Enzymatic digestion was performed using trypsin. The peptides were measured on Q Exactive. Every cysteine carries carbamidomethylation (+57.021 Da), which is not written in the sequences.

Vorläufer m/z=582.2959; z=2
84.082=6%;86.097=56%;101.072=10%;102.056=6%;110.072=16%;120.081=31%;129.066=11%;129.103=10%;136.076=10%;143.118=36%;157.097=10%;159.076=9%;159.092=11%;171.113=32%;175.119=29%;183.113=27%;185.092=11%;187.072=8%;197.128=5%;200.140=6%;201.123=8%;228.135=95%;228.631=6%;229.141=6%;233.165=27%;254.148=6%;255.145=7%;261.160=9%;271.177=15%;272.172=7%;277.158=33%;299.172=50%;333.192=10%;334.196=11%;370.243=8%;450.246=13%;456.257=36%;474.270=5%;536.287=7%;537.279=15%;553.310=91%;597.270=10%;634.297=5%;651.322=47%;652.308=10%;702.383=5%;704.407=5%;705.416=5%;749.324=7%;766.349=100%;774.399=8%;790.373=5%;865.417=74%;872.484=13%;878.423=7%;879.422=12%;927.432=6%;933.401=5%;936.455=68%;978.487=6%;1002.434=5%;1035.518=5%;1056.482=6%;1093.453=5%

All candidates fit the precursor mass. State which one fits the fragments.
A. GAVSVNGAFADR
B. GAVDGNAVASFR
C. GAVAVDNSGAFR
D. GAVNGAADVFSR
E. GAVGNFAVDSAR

Choose C, GAVAVDNSGAFR. Match counts for b and y ions: 5 for A, 5 for B, 11 for C, 5 for D and 7 for E.

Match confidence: 0.99
Peak identities:
101.072,a2
120.081,imm. F
129.066,b2
143.118,AV-CO internal
171.113,AV internal
175.119,y1
200.140,a3
228.135,b3
271.177,a4
299.172,b4
450.246,y4
537.279,y5
634.297,y6-NH3
651.322,y6
749.324,y7-NH3
766.349,y7
865.417,y8
936.455,y9
1035.518,y10
Probable second peptide in the scan: IFYQHEDCVPPSPR, charge 3, m/z 582.27; its peaks: b2 261.160, y2 272.172, y4 456.257, y5 553.310, y8 927.432, y9 1056.482